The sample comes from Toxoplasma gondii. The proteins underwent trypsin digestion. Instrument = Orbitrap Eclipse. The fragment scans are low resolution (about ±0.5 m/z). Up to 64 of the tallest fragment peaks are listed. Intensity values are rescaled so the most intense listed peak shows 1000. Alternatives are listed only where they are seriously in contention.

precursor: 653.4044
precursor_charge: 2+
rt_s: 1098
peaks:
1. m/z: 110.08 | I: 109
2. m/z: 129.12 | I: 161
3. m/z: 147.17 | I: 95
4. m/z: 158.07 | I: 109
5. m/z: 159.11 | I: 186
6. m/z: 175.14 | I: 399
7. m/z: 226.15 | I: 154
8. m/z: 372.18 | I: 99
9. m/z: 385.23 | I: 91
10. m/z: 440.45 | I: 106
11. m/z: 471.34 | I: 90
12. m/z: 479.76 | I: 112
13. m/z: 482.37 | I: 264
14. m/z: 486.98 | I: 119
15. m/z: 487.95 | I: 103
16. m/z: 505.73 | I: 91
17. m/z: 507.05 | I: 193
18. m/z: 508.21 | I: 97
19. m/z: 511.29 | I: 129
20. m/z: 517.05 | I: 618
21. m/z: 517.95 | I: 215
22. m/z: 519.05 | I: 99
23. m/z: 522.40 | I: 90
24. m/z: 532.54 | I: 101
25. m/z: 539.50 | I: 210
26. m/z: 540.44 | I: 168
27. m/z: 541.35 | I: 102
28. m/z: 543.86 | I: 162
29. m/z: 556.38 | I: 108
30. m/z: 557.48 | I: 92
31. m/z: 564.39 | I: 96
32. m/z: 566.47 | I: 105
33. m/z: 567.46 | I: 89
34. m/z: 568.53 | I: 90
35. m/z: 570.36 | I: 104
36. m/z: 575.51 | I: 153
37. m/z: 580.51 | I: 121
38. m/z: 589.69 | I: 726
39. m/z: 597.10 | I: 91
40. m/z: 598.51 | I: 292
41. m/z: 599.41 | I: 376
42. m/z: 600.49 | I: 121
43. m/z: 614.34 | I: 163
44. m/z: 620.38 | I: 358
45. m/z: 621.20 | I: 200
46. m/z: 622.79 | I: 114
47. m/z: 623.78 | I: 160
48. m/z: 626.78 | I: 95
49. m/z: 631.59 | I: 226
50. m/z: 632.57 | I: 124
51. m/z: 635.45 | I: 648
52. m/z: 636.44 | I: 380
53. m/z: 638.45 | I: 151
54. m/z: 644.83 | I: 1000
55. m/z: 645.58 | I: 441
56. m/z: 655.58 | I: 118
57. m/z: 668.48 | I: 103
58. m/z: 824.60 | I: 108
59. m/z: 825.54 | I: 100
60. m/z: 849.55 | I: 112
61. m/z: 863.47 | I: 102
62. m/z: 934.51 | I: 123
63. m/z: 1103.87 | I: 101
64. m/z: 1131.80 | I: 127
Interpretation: KPTIVERPPIR
How sure: firm, 99%
Modified residues: none; Molecular formula: C59H104N18O15; Monoisotopic mass: 1304.7929 Da; Matched intensity: 30%; Backbone bonds with an ion: 8 of 10; Source protein: Uncharacterized protein (TGME49_214575, A0A125YQL5); Residues: 7-17; Observed mass: 1304.794 Da; Residues whose order the peaks leave open: T3-I4, P9-I10
Annotation: {"175.14": "y1", "385.23": "y3", "482.37": "y4", "638.45": "y5", "589.69": "y10 2+", "226.15": "b2", "440.45": "b4", "539.50": "b5", "668.48": "b6", "824.60": "b7", "1131.80": "b10", "849.55": "y7-NH3", "522.40": "b5-NH3", "644.83": "precursor-H2O 2+"}